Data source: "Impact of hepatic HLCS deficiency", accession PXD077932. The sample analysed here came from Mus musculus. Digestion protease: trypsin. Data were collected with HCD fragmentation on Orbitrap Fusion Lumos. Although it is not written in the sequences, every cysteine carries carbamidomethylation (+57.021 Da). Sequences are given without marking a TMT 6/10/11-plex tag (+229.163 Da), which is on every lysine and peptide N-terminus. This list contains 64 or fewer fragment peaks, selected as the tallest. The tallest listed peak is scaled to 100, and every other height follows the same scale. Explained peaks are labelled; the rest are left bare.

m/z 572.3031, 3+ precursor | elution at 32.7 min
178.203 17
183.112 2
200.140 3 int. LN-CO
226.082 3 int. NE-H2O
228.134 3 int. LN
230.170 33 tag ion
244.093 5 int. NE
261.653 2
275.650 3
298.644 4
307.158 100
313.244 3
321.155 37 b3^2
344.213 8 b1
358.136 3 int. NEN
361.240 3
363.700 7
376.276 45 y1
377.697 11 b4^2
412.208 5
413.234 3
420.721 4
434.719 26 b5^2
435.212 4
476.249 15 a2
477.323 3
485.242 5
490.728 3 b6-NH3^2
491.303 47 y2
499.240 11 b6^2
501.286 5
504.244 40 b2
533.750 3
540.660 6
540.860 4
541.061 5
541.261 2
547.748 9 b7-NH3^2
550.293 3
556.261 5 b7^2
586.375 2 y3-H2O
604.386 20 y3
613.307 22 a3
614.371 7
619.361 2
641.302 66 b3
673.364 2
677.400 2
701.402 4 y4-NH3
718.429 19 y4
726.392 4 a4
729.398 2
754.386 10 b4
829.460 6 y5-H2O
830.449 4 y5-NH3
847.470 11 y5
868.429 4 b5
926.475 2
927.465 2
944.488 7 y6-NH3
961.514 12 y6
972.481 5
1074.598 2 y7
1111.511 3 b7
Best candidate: NCHLNENIDK
Posterior probability: 0.99
Close rivals: nothing close
Precursor error: +0.0 ppm | Cleavages seen: 9 of 9 | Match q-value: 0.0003 | Organism: Mus musculus | Order not shown by the fragments: none